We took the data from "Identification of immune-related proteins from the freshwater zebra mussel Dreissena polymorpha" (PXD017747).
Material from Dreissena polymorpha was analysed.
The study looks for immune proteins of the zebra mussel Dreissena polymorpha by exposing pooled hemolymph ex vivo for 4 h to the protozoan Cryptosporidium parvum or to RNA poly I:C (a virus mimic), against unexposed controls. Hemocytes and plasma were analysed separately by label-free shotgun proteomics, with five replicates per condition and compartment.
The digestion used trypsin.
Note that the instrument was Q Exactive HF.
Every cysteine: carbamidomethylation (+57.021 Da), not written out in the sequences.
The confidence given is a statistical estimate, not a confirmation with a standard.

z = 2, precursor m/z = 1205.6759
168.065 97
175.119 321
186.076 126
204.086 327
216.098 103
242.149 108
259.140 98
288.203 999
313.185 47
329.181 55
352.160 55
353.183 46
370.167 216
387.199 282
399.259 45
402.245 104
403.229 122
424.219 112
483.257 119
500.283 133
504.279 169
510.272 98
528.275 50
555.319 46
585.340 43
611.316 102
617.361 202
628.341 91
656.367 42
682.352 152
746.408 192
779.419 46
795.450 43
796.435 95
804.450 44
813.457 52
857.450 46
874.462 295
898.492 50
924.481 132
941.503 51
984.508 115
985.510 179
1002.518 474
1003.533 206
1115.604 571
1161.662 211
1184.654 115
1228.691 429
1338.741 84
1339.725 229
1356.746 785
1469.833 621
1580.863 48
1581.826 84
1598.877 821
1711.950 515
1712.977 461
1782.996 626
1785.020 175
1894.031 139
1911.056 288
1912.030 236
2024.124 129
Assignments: 288.203 (y2) | 1598.877 (y13) | 1356.746 (y11) | 1782.996 (y15) | 1469.833 (y12) | 1115.604 (y9) | 1711.950 (y14) | 1002.518 (y8) | 1228.691 (y10) | 175.119 (y1) | 874.462 (y7) | 1911.056 (y16) | 387.199 (b3) | 1339.725 (y11-NH3) | 617.361 (y5) | 746.408 (y6) | 504.279 (y4) | 682.352 (b6-NH3) | 1894.031 (y16-NH3) | 500.283 (b4) | 924.481 (b8-NH3) | 2024.124 (y17) | 403.229 (y3) | 483.257 (b4-NH3) | 984.508 (y8-H2O) | 242.149 (QL internal) | 216.098 (SQ internal) | 611.316 (b5-NH3) | 259.140 (b2) | 628.341 (b5) | 1338.741 (y11-H2O) | 329.181 (SQL internal) | 941.503 (b8) | 1580.863 (y13-H2O) | 313.185 (LQA internal)
Top hit: K(carb)SQLQALEIQLLQQELTDLR
Estimated probability: 0.80
Could also be: (carb)-KSQLQALEIQLLQQELTDLR, 0.05
From protein: Uncharacterized protein (DPMN_104996, A0A9D4K1J1) | Position in protein: 7-26 | Organism: Dreissena polymorpha